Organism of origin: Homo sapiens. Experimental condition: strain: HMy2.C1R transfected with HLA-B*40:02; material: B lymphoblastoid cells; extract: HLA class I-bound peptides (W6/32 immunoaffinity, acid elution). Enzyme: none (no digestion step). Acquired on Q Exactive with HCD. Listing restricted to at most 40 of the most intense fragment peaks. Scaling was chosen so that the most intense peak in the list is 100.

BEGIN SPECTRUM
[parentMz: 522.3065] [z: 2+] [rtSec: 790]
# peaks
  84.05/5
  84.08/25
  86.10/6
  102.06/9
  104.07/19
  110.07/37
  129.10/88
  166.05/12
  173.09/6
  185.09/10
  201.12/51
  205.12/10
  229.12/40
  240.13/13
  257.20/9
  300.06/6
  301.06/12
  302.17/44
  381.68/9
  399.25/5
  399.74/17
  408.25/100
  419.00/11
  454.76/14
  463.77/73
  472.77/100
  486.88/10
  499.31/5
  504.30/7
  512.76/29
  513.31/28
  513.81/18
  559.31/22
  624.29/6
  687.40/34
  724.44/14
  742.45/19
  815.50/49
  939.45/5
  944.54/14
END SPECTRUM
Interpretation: VEKKKEPSV
Certainty: 99%
Modified residues: none | Formula: C46H82N12O15 | Precursor error: -3.7 ppm | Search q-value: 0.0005 | From protein: Hepatoma-derived growth factor-related protein 2 (HDGFL2, Q7Z4V5) | Protein positions: 463-471 | Observed mass: 1042.598 Da | Order taken from the database: K5-E6
Marked peaks: 84.05: imm(E-H2O), 84.08: imm(K-NH3), 102.06: imm(E), 185.09: int PS, 201.12: a2, 205.12: y2, 229.12: b2, 257.20: int KK, 302.17: y3, 399.25: y7-H2O++, 399.74: y7-NH3++, 408.25: y7++, 454.76: b8-H2O++, 463.77: b8++, 472.77: y8++, 559.31: y5, 687.40: y6, 724.44: b6-H2O, 742.45: b6, 815.50: y7, 944.54: y8